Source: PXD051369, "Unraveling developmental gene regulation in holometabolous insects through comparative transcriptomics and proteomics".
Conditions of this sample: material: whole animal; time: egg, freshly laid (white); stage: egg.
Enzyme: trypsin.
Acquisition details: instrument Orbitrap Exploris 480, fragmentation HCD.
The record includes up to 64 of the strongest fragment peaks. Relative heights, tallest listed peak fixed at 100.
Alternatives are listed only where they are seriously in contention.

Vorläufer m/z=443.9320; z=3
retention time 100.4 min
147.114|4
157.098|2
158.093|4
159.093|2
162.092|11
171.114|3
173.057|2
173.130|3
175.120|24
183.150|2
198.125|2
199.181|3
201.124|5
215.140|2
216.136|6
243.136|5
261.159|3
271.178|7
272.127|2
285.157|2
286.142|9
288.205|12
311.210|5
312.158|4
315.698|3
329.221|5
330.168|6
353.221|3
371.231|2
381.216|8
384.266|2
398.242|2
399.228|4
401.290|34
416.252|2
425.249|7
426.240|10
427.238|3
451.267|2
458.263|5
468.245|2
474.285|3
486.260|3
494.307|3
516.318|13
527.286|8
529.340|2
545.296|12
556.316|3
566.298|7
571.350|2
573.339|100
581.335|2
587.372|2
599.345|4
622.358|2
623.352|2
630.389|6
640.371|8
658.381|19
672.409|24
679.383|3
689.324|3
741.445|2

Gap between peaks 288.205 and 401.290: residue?
It works out to 113.085, which fits leucine or isoleucine (L/I) (residue mass 113.084).

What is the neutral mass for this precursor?
1328.774 Da, calculated as (m/z − 1.00728) × 3.

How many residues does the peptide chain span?
Number of residues: 12.

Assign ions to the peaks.
y5 573.339
y3 401.290
y1 175.120
y6 672.409
b6 658.381
y4 516.318
b5 545.296
y2 288.205
int. GDL 286.142
b5-H2O 527.286
b6-H2O 640.371
y2-NH3 271.178
int. LES 330.168
b2 216.136
a6 630.389
int. SL 201.124
b4 458.263
b3-H2O 311.210
b3 329.221
int. LE 243.136
int. LES-H2O 312.158
b8-NH3^2 399.228
y1-NH3 158.093
int. SL-CO 173.130
y5-NH3 556.316
int. KLE-H2O 353.221
y3-NH3 384.266
int. LE-CO 215.140
int. VGD 272.127
int. GD 173.057
b2-H2O 198.125
int. KLE 371.231
int. VG 157.098

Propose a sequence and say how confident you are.
SKLESLVGDLIR - 99%

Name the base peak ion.
The peak at m/z 573.339 is assigned to y5, which represents the last 5 residues (GDLIR), charge 1+.

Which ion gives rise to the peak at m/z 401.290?
m/z 401.290 is y3: the last 3 residues (LIR), charge 1+.

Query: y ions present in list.
y1, y2, y3, y4, y5 and y6.

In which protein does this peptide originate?
Heat shock protein 70-5 (101742213, I6XKQ0), residues 356 to 367.